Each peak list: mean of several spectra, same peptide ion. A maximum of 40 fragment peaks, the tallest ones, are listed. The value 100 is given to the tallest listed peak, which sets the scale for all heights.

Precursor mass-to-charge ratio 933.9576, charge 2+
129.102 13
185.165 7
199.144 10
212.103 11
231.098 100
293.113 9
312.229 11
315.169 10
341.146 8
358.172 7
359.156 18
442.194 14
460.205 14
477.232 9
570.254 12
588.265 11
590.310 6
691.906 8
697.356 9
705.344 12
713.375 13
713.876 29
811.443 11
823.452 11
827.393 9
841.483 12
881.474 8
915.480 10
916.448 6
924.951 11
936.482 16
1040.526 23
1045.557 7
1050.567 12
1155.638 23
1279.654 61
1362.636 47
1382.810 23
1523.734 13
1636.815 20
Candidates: {"TEQTQPAAPAKPTSDIPN(+0.98)": "90%"}
Theoretical neutral mass: 1865.9007 Da; Matched intensity: 48%; Bond coverage: 7 of 17; Source protein: Protein-export membrane protein SecG (secG, P0AG99)
Fragment ions:
| m/z | ion |
|---|---|
| 231.098 | b2 |
| 1279.654 | y13 |
| 1040.526 | y10 |
| 1636.815 | b16 |
| 359.156 | b3 |
| 442.194 | b4-18 |
| 460.205 | b4 |
| 1523.734 | b15 |
| 570.254 | b5-18 |
| 924.951 | parent-18^2 |
| 588.265 | b5 |
| 827.393 | b8 |
| 341.146 | b3-18 |
| 358.172 | int. QTQ |

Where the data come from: Species sampled: Escherichia coli. Peptides were fragmented with HCD.